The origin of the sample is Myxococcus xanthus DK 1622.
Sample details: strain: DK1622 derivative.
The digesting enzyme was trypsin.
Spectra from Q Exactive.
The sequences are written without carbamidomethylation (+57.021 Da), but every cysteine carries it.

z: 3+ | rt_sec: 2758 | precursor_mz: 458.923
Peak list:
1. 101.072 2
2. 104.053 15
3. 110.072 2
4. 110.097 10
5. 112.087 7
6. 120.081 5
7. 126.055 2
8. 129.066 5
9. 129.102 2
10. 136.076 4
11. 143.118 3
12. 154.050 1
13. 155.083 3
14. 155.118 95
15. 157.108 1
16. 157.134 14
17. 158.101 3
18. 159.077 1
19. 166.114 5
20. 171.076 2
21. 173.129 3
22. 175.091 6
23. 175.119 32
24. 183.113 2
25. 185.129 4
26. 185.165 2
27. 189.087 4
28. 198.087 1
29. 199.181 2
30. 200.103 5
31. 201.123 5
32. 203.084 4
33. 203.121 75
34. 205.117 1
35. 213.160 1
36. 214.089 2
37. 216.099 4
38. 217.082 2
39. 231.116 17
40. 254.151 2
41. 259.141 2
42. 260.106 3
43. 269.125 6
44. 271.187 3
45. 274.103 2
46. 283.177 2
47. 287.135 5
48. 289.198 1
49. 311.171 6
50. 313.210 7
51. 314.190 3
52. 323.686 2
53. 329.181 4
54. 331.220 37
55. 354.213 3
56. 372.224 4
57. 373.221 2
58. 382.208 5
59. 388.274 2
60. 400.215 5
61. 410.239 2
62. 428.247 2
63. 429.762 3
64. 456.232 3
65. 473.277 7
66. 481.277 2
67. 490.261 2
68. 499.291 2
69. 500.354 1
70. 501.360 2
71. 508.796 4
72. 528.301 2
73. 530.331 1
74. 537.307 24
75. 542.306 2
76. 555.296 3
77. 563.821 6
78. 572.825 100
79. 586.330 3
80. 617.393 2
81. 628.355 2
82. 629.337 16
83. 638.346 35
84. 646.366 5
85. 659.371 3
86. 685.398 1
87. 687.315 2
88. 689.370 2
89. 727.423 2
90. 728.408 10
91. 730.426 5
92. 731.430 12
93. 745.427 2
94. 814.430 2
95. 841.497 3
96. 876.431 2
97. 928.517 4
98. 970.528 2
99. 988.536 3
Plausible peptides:
* VMAGASLVSLDRR [very strong]
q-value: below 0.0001
Organism: Myxococcus xanthus
Order not fixed by the main ion series: S9-D11
Interpreted peaks: 101.072 internal AG-28; 104.053 immonium M; 112.087 immonium R-17; 129.066 internal AG; 157.108 y1-18; 159.077 internal AS; 166.114 y2^2; 173.129 internal SL-28; 175.091 internal MA-28; 175.119 y1; 183.113 internal SL-18; 185.165 internal LV-28; 198.087 internal GAS-18; 200.103 internal AGA; 201.123 internal SL; 203.084 internal MA; 203.121 a2; 213.160 internal LV; 216.099 internal GAS; 231.116 b2; 260.106 internal MAG; 287.135 internal AGAS; 313.210 y2-18; 314.190 y2-17; 323.686 y5^2; 329.181 internal GASL; 331.220 y2; 373.221 y6^2; 429.762 y7^2; 473.277 y8^2; 508.796 y9^2; 528.301 y10-18^2; 537.307 y10^2; 542.306 y4-17; 563.821 y11-18^2; 572.825 y11^2; 628.355 y5-18; 629.337 y5-17; 638.346 y12^2; 646.366 y5; 727.423 y6-18; 728.408 y6-17; 745.427 y6; 841.497 y7-17; 928.517 y8-17